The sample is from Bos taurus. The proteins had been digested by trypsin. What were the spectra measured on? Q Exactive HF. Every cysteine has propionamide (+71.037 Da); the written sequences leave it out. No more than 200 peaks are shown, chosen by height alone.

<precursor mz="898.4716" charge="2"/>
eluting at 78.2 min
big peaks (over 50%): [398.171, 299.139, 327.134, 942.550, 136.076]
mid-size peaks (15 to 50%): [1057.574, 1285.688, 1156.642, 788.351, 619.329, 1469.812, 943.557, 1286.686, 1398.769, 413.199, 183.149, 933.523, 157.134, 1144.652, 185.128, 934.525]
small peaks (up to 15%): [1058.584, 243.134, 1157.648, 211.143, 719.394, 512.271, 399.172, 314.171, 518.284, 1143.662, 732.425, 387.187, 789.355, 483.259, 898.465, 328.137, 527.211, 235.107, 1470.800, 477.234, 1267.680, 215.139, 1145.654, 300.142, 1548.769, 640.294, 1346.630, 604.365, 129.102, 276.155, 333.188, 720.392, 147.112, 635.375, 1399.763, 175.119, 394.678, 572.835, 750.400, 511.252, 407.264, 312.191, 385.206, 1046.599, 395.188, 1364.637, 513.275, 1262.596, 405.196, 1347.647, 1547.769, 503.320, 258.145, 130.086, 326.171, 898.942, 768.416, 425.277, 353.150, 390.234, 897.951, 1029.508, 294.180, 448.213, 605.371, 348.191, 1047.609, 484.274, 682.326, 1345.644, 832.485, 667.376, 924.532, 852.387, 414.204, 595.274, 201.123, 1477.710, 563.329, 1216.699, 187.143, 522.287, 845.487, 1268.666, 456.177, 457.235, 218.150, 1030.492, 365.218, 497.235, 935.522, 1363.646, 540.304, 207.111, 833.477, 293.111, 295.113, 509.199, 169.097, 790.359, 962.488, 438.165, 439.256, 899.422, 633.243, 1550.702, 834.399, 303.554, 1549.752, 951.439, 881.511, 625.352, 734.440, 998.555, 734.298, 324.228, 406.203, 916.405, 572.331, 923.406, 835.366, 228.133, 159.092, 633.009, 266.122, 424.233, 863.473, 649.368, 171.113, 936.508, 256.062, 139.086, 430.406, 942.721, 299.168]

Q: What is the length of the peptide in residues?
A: Length: 15 residues.

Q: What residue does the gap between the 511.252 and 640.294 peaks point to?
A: The gap amounts to 129.042; the matching residue is glutamate (E) at residue mass 129.043.

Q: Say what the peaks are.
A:
m/z 147.112: y1 +K
m/z 276.155: y2 +E
m/z 405.196: y3 +E
m/z 518.284: y4 +I
m/z 619.329: y5 +T
m/z 845.487: y7 +LL
m/z 942.550: y8 +P
m/z 1057.574: y9 +D
m/z 1156.642: y10 +V
m/z 1285.688: y11 +E
m/z 1398.769: y12 +I
m/z 1469.812: y13 +A
m/z 327.134: b2 +YY
m/z 398.171: b3 +A
m/z 511.252: b4 +I
m/z 640.294: b5 +E
m/z 951.439: b8 +VDP
m/z 129.102: y1-H2O
m/z 130.086: y1-NH3
m/z 258.145: y2-H2O
m/z 387.187: y3-H2O
m/z 924.532: y8-H2O
m/z 1267.680: y11-H2O
m/z 1268.666: y11-NH3
m/z 299.139: a2
m/z 483.259: a4
m/z 898.465: parent++
m/z 157.134: internal AI-CO
m/z 183.149: internal PL-CO
m/z 185.128: internal AI
m/z 187.143: internal LT-CO
m/z 207.111: internal YA-CO
m/z 211.143: internal PL
m/z 215.139: internal LT
m/z 235.107: internal YA
m/z 243.134: internal IE
m/z 314.171: internal AIE
m/z 324.228: internal PLL
m/z 326.171: internal DPL
m/z 348.191: internal YAI
m/z 425.277: internal PLLT
m/z 439.256: internal DPLL
m/z 477.234: internal YAIE
m/z 136.076: Imm-Y
m/z 300.142: a2 M+1
m/z 328.137: b2 M+1
m/z 399.172: b3 M+1
m/z 406.203: y3 M+1
m/z 943.557: y8 M+1
m/z 1058.584: y9 M+1
m/z 1157.648: y10 M+1
m/z 1286.686: y11 M+1
m/z 1399.763: y12 M+1

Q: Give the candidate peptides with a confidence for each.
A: YYAIEVDPLLTIEEK (99%)

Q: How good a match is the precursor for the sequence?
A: The theoretical value, m/z 898.4718, yields a relative error of -0.3 ppm.

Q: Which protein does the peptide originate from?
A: 5'-nucleotidase (NT5C3A, A0AAA9TWP9), residues 126 to 140.

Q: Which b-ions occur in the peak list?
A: b2, b3, b4, b5 and b8.